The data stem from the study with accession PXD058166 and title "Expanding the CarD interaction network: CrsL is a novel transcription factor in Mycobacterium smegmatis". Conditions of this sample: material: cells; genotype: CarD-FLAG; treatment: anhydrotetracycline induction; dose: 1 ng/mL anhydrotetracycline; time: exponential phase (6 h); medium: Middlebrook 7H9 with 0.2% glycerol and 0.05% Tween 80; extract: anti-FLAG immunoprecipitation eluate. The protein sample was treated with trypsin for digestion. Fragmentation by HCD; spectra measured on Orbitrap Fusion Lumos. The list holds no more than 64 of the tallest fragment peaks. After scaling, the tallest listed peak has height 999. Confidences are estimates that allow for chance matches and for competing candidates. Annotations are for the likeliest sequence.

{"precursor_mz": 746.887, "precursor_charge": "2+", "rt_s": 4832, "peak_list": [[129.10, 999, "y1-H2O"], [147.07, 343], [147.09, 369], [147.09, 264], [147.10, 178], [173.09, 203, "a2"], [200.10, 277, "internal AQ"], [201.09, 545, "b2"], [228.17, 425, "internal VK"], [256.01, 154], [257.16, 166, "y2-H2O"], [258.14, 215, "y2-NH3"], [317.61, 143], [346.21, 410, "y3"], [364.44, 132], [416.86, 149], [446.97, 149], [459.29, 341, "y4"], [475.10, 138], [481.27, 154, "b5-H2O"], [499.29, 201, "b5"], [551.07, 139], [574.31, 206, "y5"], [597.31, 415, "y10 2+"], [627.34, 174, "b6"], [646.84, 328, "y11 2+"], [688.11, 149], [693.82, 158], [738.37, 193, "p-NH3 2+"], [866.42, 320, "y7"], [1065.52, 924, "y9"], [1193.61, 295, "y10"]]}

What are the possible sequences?
AEVKAQYEDIAQK
Confidence: very strong

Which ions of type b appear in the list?
b2, b5 and b6.